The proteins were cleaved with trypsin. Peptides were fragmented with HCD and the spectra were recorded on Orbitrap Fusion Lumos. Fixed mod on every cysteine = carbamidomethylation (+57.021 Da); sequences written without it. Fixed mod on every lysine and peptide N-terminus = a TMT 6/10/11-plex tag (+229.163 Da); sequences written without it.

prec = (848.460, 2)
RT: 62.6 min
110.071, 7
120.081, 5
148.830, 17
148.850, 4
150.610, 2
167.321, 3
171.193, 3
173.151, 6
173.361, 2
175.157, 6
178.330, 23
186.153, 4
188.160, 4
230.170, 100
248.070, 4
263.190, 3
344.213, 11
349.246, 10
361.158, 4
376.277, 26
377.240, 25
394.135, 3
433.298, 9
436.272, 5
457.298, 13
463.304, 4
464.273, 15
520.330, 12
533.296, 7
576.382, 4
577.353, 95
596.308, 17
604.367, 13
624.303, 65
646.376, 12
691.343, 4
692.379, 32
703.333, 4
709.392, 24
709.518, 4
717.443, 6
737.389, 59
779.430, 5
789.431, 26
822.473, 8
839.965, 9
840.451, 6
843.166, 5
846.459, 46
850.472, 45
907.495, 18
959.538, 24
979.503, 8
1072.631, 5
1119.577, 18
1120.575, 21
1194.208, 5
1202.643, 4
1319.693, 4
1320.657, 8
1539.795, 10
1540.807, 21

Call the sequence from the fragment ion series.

The precursor m/z of 848.460 at charge 2+ translates to a neutral mass of 1694.905 Da.

In the y series, reading runs from the C-terminus and begins at water plus a proton (19.018):
y1 376.277: +357.259 = K(+229.16)
y2 433.298: +57.021 = G
y3 520.330: +87.032 = S
y4 577.353: +57.023 = G
y5 692.379: +115.026 = perhaps D
y6 789.431: +97.052 = P
y7 846.459: +57.028 = G
y8 959.538: +113.079 = L/I
y9 1072.631: +113.093 = L/I
y11 1319.693: +247.062 = a gap (could be C(+57.02) + S, in either order)
From the end of the y ladder to the whole peptide (MH+): 376.22 = F with the terminal +229.16

The b ladder begins at 1.007 (a proton) and is read from the N-terminus:
b1 377.240: +376.233 = F with the terminal +229.16
b2 464.273: +87.033 = S
b3 624.303: +160.030 = C(+57.02)
b4 737.389: +113.086 = L/I
b5 850.472: +113.083 = L/I
b6 907.495: +57.023 = G
b8 1119.577: +212.082 = a gap (could be D + P, in either order)
b ion 1320.657: +201.080 = a gap (could be N + S, in either order)
Final b -> MH+ less water: 357.25 = K(+229.16)

Reading, N- to C-terminus: FSCLLGP{115.026}GSGK (unresolved stretches are given as masses). L stands for leucine or isoleucine, which have the same mass.

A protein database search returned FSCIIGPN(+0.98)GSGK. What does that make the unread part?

115.026: N(+0.98), 115.027 by calculation
Total: 1694.907 Da calculated, 1694.905 Da from the precursor.

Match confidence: 0.99
Assignments: 120.081 is immonium F | 230.170 is cleaved tag | 248.070 is int(SC) | 349.246 is a1+ | 361.158 is int(SCI) | 376.277 is y1+ | 377.240 is b1+ | 433.298 is y2+ | 436.272 is a2+ | 464.273 is b2+ | 520.330 is y3+ | 577.353 is y4+ | 596.308 is a3+ | 624.303 is b3+ | 692.379 is y5+ | 709.392 is a4+ | 737.389 is b4+ | 789.431 is y6+ | 822.473 is a5+ | 846.459 is y7+ | 850.472 is b5+ | 907.495 is b6+ | 959.538 is y8+ | 1072.631 is y9+ | 1119.577 is b8+ | 1120.575 is b8+ M+1 | 1319.693 is y11+ | 1320.657 is b11+